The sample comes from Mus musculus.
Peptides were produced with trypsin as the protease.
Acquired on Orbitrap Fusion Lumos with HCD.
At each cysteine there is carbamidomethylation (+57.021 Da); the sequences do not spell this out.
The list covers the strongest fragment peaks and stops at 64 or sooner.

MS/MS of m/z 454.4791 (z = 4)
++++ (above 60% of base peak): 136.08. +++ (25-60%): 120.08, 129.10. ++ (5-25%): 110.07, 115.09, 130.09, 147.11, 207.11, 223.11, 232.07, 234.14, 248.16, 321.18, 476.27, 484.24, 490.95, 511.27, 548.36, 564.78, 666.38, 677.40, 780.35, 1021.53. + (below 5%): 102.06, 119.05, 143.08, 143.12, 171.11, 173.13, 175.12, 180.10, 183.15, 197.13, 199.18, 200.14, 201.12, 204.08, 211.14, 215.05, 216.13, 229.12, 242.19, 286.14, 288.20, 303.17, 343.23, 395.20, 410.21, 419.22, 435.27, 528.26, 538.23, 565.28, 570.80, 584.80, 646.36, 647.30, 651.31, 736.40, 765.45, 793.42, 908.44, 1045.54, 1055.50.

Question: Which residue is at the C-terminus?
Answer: Lysine (K).

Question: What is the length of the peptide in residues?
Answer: The peptide has 15 residues.

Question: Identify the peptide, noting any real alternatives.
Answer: IKEIHDGLDFYYSSK 0.99

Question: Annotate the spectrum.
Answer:
102.06 E immonium
110.07 H immonium
120.08 F immonium
129.10 y1-H2O
130.09 y1-NH3
136.08 Y immonium
143.12 internal-GL-CO
147.11 y1
171.11 internal-GL
201.12 internal-LD-CO
216.13 y2-H2O
229.12 internal-LD
234.14 y2
242.19 b2
286.14 internal-DGL
303.17 y3-H2O
321.18 y3
343.23 a3
484.24 y4
511.27 b9++
584.80 b10++
647.30 y5
736.40 b6
793.42 b7
1021.53 b9

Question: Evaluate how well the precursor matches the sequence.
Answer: Against the calculated m/z of 454.4794, the error is -0.8 ppm.

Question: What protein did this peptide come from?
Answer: 60S ribosomal export protein NMD3 (Nmd3, Q99L48), residues 188 to 202.

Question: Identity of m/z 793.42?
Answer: The signal at m/z 793.42 corresponds to b7, namely the first 7 residues (IKEIHDG), charge 1+.